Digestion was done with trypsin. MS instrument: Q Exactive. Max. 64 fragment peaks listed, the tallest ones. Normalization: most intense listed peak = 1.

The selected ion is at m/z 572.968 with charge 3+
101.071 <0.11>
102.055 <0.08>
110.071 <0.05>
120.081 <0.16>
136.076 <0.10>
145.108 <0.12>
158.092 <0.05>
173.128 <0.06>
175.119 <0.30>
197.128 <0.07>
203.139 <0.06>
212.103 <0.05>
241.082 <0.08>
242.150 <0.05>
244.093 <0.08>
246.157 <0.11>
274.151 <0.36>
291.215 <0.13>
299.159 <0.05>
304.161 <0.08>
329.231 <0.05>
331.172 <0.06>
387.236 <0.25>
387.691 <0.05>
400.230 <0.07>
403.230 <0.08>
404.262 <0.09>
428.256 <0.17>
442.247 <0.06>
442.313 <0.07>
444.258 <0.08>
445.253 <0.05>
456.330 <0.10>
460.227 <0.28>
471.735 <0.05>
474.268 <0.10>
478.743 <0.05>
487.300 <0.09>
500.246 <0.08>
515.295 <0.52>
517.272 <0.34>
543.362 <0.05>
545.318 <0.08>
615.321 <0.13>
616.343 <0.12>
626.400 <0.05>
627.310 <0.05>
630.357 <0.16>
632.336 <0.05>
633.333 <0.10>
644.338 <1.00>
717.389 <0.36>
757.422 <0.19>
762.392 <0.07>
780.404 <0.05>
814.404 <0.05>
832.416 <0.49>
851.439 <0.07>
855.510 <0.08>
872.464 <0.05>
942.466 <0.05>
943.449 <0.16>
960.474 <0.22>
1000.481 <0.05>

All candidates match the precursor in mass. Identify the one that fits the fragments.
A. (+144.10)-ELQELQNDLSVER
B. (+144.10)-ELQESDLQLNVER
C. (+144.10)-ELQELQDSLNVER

C
The b and y ions that match come to 10 for A, 9 for B and 13 for C.

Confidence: secure
Assigned peaks:
  101.071 imm. Q
  102.055 imm. E
  145.108 intact tag
  158.092 y1-NH3
  175.119 y1
  242.150 internal LQ
  244.093 internal QD
  246.157 a1
  274.151 b1
  304.161 y2
  387.236 b2
  403.230 y3
  471.735 y8-H2O++
  487.300 a3
  500.246 y4-NH3
  515.295 b3
  517.272 y4
  616.343 a4
  627.310 b4-NH3
  630.357 y5
  644.338 b4
  717.389 y6
  757.422 b5
  814.404 y7-H2O
  832.416 y7
  942.466 y8-H2O
  943.449 y8-NH3
  960.474 y8